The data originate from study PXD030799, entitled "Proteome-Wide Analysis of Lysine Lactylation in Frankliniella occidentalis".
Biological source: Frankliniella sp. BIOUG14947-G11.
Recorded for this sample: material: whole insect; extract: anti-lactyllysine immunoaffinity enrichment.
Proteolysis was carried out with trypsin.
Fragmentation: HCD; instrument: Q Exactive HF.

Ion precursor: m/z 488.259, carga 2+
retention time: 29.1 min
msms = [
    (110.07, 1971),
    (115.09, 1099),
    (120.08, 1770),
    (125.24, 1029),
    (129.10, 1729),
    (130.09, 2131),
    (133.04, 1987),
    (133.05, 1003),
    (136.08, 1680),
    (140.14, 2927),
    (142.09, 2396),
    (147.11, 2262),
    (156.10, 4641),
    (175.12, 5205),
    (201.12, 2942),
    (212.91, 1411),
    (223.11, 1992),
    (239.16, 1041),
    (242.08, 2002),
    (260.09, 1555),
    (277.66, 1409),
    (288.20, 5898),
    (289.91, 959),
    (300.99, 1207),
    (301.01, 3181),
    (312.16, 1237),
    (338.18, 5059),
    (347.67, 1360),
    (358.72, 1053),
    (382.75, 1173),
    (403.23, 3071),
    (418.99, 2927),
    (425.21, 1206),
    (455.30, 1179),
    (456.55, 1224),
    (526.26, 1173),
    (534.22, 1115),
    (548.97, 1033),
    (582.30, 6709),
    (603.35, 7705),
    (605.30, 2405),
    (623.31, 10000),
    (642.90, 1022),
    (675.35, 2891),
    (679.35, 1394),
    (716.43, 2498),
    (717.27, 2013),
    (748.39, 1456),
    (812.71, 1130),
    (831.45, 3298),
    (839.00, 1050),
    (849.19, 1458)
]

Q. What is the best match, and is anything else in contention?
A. GSDIK[Lactyl]DIR - strong

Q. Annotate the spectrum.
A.
y1: 175.12
y2: 288.20
y3: 403.23
y4: 603.35
y5: 716.43
y5²⁺: 358.72
y6: 831.45
b3: 260.09
b3-H2O: 242.08